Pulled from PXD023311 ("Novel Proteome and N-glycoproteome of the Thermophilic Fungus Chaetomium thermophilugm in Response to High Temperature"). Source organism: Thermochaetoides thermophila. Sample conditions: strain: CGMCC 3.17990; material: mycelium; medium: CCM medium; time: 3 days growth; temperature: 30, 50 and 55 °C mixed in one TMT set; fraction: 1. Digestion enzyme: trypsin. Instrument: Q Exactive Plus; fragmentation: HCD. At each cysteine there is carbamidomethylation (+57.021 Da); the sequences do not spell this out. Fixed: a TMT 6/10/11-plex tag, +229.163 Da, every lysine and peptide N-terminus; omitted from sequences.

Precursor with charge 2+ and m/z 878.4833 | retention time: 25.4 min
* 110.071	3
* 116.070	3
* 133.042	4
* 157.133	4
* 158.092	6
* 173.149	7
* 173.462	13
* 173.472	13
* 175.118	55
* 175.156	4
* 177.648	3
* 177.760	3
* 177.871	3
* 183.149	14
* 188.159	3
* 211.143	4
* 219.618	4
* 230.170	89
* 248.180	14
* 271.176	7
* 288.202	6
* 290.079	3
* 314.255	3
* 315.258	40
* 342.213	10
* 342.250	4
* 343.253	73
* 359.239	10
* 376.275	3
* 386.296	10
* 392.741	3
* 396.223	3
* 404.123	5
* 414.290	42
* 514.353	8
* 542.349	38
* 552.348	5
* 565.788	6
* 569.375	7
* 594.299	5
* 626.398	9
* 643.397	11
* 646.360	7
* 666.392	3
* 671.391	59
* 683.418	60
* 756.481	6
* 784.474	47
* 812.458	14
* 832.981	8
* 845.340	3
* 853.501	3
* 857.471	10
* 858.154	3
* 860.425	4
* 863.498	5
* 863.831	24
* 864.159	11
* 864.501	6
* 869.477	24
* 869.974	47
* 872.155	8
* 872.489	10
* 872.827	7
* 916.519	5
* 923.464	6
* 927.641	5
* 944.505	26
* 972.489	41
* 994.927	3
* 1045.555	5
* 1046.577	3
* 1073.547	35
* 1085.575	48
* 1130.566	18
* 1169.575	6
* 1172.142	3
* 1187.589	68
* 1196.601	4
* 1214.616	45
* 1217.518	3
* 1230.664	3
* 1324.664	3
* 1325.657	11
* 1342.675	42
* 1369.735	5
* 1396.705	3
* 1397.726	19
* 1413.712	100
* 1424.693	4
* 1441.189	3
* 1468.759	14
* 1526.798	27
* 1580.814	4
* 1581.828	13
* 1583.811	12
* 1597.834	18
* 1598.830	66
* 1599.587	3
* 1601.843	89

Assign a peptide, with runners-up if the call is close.
#1 LAQEICEGGPIAIR - very strong

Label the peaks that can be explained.
imm. C(cam) 133.042; y1-NH3+ 158.092; y1+ 175.118; internal PI-CO 183.149; internal PI 211.143; intact tag 230.170; y2-NH3+ 271.176; y2+ 288.202; internal CE 290.079; a1+ 315.258; y7++ 342.213; b1+ 343.253; y3+ 359.239; a2+ 386.296; internal CEGG 404.123; b2+ 414.290; a3+ 514.353; b3+ 542.349; y5-NH3+ 552.348; y5+ 569.375; y6+ 626.398; a4+ 643.397; y7-NH3+ 666.392; b4+ 671.391; y7+ 683.418; a5+ 756.481; b5+ 784.474; y8+ 812.458; parent-H2O++ 869.477; parent-NH3++ 869.974; b6+ 944.505; y9+ 972.489; a7+ 1045.555; b7+ 1073.547; y10+ 1085.575; b8+ 1130.566; b9-H2O+ 1169.575; b9+ 1187.589; y11-H2O+ 1196.601; y11+ 1214.616; y12-H2O+ 1324.664; y12-NH3+ 1325.657; y12+ 1342.675; a11+ 1369.735; b11+ 1397.726; y13+ 1413.712; b12+ 1468.759

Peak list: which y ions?
y1, y2, y3, y5, y6, y7, y8, y9, y10, y11, y12 and y13.

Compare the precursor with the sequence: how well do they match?
The theoretical value, m/z 878.4849, yields a relative error of -1.8 ppm.

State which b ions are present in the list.
b1, b2, b3, b4, b5, b6, b7, b8, b9, b11 and b12.